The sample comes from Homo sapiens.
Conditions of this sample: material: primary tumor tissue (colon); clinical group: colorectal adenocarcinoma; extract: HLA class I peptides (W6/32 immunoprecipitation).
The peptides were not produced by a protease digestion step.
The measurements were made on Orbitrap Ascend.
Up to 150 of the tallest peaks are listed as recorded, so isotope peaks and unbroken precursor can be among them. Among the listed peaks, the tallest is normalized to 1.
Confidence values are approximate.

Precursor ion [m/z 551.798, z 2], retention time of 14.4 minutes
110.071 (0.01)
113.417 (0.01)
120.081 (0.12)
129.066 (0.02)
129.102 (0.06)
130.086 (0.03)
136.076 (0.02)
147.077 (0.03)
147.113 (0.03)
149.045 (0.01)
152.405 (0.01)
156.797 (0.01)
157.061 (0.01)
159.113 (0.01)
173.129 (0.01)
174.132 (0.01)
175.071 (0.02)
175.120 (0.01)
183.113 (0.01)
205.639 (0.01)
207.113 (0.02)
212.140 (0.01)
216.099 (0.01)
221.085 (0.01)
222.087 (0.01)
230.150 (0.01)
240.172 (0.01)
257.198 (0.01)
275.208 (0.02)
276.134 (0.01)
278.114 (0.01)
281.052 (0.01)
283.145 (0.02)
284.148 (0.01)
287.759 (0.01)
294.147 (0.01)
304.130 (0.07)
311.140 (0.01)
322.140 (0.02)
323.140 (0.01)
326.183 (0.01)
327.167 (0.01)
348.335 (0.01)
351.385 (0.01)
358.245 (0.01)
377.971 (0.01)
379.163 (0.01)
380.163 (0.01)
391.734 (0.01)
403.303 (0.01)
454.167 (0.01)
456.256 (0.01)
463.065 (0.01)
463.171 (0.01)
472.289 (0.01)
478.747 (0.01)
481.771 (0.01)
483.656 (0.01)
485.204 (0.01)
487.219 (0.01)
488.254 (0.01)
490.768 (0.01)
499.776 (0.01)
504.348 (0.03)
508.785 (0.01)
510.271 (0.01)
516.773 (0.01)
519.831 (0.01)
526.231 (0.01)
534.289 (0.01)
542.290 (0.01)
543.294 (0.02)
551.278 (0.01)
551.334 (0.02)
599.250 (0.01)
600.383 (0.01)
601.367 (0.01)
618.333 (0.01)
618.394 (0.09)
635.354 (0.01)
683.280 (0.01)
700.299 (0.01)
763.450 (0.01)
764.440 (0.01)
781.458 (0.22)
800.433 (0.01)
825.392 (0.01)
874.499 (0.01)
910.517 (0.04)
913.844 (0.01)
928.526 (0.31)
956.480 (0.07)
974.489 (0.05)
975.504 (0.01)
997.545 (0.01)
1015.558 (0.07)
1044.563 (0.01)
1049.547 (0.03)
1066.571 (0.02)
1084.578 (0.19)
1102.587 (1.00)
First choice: SSFYNTKKK
Assignment confidence: confident
Calculated mass: 1101.5819 Da; Cleavages seen: 8 of 8; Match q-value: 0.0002; Organism: Homo sapiens; Neutral mass: 1101.581 Da
Explained peaks: immonium F at 120.081, y_1-H2O at 129.102, y_1-NH3 at 130.086, immonium Y at 136.076, a_2 at 147.077, y_1 at 147.113, b_2-H2O at 157.061, b_2 at 175.071, TK-H2O internal at 212.140, NT internal at 216.099, TK internal at 230.150, y_2-H2O at 257.198, y_2 at 275.208, YN internal at 278.114, FY-CO internal at 283.145, FY-CO internal 13C at 284.148, a_3 at 294.147, b_3-H2O at 304.130, FY internal at 311.140, b_3 at 322.140, TKK internal at 358.245, YNT internal at 379.163, YNT internal 13C at 380.163, y_3 at 403.303, y_7-NH3++ at 456.256, NTKK internal at 472.289, b_8++ at 478.747, b_4 at 485.204, y_4 at 504.348, FYNT internal at 526.231, b_5 at 599.250, y_5-H2O at 600.383, y_5-NH3 at 601.367, y_5 at 618.394, b_6 at 700.299, y_6-H2O at 763.450, y_6 at 781.458, y_7-H2O at 910.517, y_7 at 928.526, b_8 at 956.480, y_8-H2O at 997.545, y_8 at 1015.558, parent at 1102.587